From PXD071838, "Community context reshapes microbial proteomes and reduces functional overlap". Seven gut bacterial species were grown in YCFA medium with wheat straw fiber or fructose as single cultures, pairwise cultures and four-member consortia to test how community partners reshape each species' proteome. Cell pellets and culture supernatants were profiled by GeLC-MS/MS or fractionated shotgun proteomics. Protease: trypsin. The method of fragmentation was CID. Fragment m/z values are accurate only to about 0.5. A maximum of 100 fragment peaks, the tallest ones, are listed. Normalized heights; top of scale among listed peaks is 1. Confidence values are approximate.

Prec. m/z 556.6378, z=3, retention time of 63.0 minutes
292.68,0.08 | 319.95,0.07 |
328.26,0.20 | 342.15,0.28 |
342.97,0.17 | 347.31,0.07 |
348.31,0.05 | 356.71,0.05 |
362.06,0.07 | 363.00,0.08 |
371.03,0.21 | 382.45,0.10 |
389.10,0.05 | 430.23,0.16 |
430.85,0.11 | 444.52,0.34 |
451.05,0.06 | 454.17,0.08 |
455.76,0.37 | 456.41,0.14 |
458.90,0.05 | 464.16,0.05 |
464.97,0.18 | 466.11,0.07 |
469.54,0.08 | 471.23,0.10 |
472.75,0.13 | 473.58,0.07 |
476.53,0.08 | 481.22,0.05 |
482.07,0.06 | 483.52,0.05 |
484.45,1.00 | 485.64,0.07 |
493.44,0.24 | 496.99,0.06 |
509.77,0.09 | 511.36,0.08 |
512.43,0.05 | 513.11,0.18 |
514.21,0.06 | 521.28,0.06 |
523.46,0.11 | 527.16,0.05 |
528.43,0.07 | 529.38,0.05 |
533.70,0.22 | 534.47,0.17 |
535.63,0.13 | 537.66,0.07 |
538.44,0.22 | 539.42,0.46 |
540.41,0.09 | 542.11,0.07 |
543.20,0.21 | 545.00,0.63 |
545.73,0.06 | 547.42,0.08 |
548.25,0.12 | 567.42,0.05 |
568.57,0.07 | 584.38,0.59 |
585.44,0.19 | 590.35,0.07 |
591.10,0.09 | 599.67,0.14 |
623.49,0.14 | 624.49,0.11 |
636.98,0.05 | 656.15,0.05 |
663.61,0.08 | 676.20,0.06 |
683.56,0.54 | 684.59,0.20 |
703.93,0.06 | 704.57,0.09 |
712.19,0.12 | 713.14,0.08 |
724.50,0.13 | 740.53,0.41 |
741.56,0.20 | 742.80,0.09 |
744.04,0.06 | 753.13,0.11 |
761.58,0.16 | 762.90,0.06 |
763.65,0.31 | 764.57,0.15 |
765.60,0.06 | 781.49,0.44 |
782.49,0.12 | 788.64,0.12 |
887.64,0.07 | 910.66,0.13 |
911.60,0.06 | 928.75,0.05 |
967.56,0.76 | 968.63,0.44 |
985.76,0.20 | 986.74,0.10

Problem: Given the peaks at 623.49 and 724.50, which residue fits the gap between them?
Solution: The spacing comes out at 101.01. That corresponds to threonine (T), residue mass 101.05.

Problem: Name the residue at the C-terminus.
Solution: It is lysine (K).

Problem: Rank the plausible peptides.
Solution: {"DKVQLVGFGTFETVK": "firm, 99%"}

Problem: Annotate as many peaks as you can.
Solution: 347.31 y3, 371.03 b7 2+, 444.52 b8 2+, 464.97 y8 2+, 493.44 y9 2+, 523.46 b10 2+, 543.20 y10 2+, 567.42 b5-NH3, 584.38 b5, 585.44 b5 13C, 599.67 y11 2+, 623.49 y5, 663.61 y12 2+, 683.56 b6, 684.59 b6 13C, 712.19 b13 2+, 724.50 y6, 740.53 b7, 741.56 b7 13C, 761.58 b14 2+, 781.49 y7, 782.49 y7 13C, 887.64 b8

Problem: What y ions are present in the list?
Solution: y3, y5, y6, y7, y8, y9, y10, y11 and y12.

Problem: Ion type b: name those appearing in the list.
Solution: b5, b6, b7, b8, b10, b13 and b14.

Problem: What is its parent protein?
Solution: DNA-binding protein HU-beta (SAMN02745229_01563, A0A1M5YL47, Butyrivibrio fibrisolvens), residues 40 to 54.

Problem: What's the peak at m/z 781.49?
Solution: The peak at m/z 781.49 belongs to y7, i.e. the last 7 residues (GTFETVK), charge 1+.